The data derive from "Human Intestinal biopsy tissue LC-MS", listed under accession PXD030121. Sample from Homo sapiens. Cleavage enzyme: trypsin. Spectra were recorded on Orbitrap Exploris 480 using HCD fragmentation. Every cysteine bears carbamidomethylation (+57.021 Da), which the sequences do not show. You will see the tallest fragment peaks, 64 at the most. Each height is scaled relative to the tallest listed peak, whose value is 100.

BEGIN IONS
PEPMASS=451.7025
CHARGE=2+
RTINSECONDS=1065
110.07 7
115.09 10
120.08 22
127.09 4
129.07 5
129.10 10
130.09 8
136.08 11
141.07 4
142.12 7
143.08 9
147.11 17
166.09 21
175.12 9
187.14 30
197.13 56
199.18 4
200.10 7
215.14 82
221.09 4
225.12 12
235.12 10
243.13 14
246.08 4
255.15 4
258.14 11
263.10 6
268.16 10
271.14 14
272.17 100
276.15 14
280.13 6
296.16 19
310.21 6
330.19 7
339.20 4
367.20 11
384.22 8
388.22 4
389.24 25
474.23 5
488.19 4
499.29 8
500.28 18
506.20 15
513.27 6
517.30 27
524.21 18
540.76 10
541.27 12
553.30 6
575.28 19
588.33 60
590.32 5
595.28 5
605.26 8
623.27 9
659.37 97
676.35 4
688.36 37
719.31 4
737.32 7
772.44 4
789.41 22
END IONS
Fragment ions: 110.07 imm H, 120.08 imm F, 166.09 y1, 235.12 b2, 263.10 y2-NH3, 280.13 y2, 506.20 b5-H2O, 524.21 b5, 595.28 a6, 605.26 b6-H2O, 623.27 b6, 719.31 b7-H2O, 737.32 b7
Ranked matches:
1. HPDSSVNF, 55%
2. something else, 45%